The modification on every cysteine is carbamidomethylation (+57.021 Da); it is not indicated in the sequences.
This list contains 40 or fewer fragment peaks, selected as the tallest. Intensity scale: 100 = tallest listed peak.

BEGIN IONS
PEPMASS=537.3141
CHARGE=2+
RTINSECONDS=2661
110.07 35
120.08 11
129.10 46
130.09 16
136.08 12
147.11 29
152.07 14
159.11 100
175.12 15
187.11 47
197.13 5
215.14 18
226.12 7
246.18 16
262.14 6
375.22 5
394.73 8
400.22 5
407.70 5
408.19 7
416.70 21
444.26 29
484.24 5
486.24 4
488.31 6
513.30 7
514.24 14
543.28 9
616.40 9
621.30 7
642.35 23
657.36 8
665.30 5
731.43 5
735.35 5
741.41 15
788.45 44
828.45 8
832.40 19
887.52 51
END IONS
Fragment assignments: y1 at 147.11; y2 at 246.18; y3 at 375.22; y4 at 488.31; y5 at 616.40; y6 at 731.43; y7 at 788.45; y7(2+) at 394.73; y8 at 887.52; y8(2+) at 444.26; b2 at 187.11; b8 at 828.45; y1-H2O at 129.10; y1-NH3 at 130.09; a2 at 159.11; int VGDK at 400.22
Rank 1: SVVGDKLEVK (0.99)
Theoretical neutral mass: 1072.6128 Da
Precursor mass error: +0.8 ppm
Stretches of unproven order: S1-V2

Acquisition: The protein sample was treated with trypsin for digestion. Which instrument and fragmentation? Orbitrap Exploris 480 and HCD.